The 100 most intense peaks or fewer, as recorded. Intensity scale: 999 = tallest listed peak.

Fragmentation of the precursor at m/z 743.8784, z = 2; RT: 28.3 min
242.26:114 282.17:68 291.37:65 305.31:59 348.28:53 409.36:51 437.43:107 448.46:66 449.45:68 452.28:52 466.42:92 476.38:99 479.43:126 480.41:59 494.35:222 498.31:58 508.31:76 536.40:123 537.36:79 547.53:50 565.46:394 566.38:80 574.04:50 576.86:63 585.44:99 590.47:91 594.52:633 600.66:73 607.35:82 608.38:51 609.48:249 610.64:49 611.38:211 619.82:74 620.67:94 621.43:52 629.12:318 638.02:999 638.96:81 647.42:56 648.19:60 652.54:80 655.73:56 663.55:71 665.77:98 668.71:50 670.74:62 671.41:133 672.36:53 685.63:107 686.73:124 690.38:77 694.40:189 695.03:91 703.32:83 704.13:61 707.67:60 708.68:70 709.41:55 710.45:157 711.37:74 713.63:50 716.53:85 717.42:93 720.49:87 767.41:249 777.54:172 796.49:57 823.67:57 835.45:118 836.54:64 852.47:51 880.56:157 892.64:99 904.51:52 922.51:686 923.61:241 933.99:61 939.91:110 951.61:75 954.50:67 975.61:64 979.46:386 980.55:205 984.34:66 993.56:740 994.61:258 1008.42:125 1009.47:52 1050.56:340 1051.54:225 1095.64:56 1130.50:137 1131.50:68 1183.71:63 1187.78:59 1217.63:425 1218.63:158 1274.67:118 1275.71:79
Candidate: VISH(cam)ASDLQSSASK - 60%; else (cam)-VISHASDLQSSASK - 10%
These differ only in where the modification sits.
Neutral mass: 1485.742 Da
Matched peaks, assuming the first: 305.31 [y(3)]; 479.43 [y(5)]; 607.35 [y(6)]; 720.49 [y(7)]; 835.45 [y(8)]; 922.51 [y(9)]; 993.56 [y(10)]; 1187.78 [y(11)]; 594.52 [y(11)^2]; 1274.67 [y(12)]; 638.02 [y(12)^2]; 694.40 [y(13)^2]; 494.35 [b(4)]; 565.46 [b(5)]; 652.54 [b(6)]; 767.41 [b(7)]; 880.56 [b(8)]; 1095.64 [b(10)]; 904.51 [y(9)-H2O]; 975.61 [y(10)-H2O]; 282.17 [b(3)-H2O]; 476.38 [b(4)-H2O]; 466.42 [a(4)]; 566.38 [b(5) isotope]; 836.54 [y(8) isotope]; 923.61 [y(9) isotope]; 994.61 [y(10) isotope]; 1275.71 [y(12) isotope]

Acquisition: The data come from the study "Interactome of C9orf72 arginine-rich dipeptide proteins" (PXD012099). The sample was sourced from Drosophila melanogaster. Recorded for this sample: material: brain (adult neurons); genotype: elavGS-driven polyGR (90-100 repeats) with GSTAP tag; treatment: bait: polyGR; extract: tandem affinity purification (GSTAP). Protease: trypsin. Instrument: LTQ Orbitrap Velos, CID. Fragment masses are of low resolution, good to about 0.5 m/z.